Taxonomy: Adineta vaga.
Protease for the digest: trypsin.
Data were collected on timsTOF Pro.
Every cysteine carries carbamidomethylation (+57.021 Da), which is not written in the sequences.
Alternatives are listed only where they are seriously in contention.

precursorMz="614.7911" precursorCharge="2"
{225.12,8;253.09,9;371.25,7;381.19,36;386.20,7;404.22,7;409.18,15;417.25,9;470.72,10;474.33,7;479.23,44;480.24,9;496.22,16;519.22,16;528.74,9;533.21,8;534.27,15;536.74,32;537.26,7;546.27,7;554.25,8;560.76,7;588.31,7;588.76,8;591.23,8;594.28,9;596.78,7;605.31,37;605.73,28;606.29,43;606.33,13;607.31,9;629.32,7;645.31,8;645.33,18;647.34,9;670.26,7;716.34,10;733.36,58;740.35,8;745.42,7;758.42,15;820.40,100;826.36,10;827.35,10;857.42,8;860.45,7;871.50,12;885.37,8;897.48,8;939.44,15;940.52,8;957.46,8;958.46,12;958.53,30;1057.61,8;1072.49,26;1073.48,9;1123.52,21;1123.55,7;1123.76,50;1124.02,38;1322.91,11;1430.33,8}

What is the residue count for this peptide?
It has 11 residues.

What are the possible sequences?
GVDHSQAMLDR (prob. 99%)

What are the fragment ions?
mz,ion
253.09,DH internal
381.19,a4
386.20,y3-NH3
409.18,b4
470.72,y8-NH3 2+
479.23,y8 2+
496.22,b5
519.22,b10-NH3 2+
534.27,y4
536.74,y9 2+
605.31,y5
606.29,prec-NH3 2+
716.34,y6-NH3
733.36,y6
820.40,y7
826.36,b8
939.44,b9
957.46,y8
1072.49,y9

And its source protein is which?
Methyltransferase domain-containing protein (EDS130_LOCUS24180, A0A814BSQ1, Adineta ricciae), residues 78 to 88 (not unique: other genes encoding it, 1).

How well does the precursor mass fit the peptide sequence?
Calculation gives m/z 614.7906, hence an error of +0.8 ppm.

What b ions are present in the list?
b4, b5, b8 and b9.

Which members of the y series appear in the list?
y4, y5, y6, y7, y8 and y9.